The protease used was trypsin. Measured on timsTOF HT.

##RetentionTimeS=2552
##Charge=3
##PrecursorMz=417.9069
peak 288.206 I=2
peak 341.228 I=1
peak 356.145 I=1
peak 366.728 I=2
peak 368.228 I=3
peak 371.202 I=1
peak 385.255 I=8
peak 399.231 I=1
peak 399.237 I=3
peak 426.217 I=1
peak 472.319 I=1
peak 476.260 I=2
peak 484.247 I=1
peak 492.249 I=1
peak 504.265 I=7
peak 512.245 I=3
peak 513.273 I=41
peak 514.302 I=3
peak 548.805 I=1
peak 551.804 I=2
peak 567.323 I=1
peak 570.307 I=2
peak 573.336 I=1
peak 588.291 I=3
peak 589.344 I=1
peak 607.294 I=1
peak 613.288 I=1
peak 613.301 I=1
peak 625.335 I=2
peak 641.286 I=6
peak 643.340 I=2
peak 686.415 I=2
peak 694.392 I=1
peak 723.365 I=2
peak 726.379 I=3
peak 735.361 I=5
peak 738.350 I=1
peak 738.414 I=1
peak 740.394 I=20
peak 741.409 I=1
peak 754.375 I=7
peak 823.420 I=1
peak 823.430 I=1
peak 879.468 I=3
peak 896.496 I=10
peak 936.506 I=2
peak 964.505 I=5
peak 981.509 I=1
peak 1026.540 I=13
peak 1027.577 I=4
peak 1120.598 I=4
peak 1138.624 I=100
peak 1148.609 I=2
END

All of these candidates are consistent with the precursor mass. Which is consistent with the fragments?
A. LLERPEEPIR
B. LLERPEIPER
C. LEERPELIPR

A
The matched b and y ions number 10 for A, 7 for B and 4 for C.

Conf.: 0.99
Matched peaks:
ion	m/z
y9+	1138.624
y8++	513.273
y6+	740.394
y7+	896.496
y3+	385.255
y8-H2O++	504.265
b8+	964.505
y9-H2O+	1120.598
internal ERPE	512.245
internal LER	399.237
y7-NH3+	879.468
y3-NH3+	368.228
y4+	514.302
y5-H2O+	625.335
y6-NH3+	723.365
y5+	643.340
y2+	288.206
internal PEE	356.145
b6+	738.414